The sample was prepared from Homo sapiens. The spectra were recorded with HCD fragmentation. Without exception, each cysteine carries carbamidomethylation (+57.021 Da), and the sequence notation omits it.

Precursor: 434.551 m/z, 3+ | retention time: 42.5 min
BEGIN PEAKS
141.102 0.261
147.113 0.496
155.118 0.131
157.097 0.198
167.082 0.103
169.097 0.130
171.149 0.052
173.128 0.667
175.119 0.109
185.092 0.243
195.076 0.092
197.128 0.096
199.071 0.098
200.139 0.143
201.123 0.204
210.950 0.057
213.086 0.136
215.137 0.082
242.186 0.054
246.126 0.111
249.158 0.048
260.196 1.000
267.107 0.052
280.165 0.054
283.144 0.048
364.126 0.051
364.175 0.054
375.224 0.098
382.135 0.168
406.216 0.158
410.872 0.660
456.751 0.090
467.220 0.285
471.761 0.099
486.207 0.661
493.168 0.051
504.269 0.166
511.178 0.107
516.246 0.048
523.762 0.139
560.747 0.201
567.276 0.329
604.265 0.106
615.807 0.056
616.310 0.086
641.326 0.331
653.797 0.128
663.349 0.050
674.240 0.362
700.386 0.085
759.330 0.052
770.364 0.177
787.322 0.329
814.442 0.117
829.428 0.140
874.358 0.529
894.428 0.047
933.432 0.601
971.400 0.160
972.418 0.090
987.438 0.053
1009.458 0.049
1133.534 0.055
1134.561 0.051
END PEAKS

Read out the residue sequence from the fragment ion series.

A precursor at m/z 434.551 with charge 3+ means a neutral mass of 1300.631 Da.

y series read C-terminus first; origin at water plus a proton (19.018):
y1 147.113: +128.095 = K
y2 260.196: +113.083 = L/I
y3 375.224: +115.028 = D
y4 504.269: +129.045 = E
y5 641.326: +137.057 = H
y6 770.364: +129.038 = E
y7 933.432: +163.068 = Y
y9 1133.534: +200.102 = maybe L/I + S, or T + V; order not shown
Subtracting the last y ion from MH+: 168.10 = maybe A + P; order not shown

Together the steps give [gap 168.10][gap 200.102]YEHEDLK, with each open stretch written as its mass. Mass does not tell L from I, so L stands for either.

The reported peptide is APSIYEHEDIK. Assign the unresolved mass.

The gap of 168.10 is AP, calculated 168.090.
The gap of 200.102 is SI, calculated 200.116.
Its calculated mass is 1300.630 Da, and the precursor gives 1300.631.

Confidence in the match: high, 99%
Peak identities: 141.10 -> a2 | 147.11 -> y1 | 169.10 -> b2 | 242.19 -> y2-H2O | 260.20 -> y2 | 364.13 -> internal-HED-H2O | 375.22 -> y3 | 382.14 -> internal-HED | 410.87 -> y10(3+) | 467.22 -> y7(2+) | 504.27 -> y4 | 511.18 -> internal-EHED | 523.76 -> y8(2+) | 567.28 -> y9(2+) | 615.81 -> y10(2+) | 641.33 -> y5 | 770.36 -> y6 | 933.43 -> y7 | 1133.53 -> y9